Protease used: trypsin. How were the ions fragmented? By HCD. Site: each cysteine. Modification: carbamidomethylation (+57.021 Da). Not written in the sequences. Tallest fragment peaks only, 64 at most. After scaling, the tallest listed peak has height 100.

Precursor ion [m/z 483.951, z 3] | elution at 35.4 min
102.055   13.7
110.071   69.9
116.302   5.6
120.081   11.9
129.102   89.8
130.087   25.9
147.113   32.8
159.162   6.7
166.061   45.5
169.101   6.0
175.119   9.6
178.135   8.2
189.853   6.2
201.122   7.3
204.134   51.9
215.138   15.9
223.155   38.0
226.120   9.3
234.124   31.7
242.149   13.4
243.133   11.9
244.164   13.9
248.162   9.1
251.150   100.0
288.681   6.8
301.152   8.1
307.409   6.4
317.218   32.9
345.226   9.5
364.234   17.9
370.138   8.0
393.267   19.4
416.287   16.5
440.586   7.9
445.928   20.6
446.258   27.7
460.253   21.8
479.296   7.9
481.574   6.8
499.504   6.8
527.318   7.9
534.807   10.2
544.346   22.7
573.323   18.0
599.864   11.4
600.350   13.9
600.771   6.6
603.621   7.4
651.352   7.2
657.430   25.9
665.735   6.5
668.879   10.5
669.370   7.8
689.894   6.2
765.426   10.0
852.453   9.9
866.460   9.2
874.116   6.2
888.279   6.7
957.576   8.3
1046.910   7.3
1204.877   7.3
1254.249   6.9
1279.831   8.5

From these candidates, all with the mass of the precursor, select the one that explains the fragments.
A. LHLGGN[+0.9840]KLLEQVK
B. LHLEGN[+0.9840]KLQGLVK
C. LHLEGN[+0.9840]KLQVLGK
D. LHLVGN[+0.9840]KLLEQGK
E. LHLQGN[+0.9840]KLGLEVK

The answer is LHLEGN[+0.9840]KLQVLGK, option C.

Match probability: 0.99
Ions assigned:
* 102.055 = imm. E
* 110.071 = imm. H
* 129.102 = y(1)-H2O
* 130.087 = y(1)-NH3
* 147.113 = y(1)
* 204.134 = y(2)
* 215.138 = internal-LE-CO
* 223.155 = a(2)
* 242.149 = internal-LQ
* 243.133 = internal-LE
* 251.150 = b(2)
* 301.152 = internal-GN[+0.9840]K
* 317.218 = y(3)
* 364.234 = b(3)
* 393.267 = y(7) 2+
* 416.287 = y(4)
* 446.258 = y(12) 3+
* 479.296 = y(9) 2+
* 527.318 = y(5)-NH3
* 534.807 = y(10)-H2O 2+
* 544.346 = y(5)
* 600.350 = y(11) 2+
* 657.430 = y(6)
* 668.879 = y(12) 2+
* 957.576 = y(9)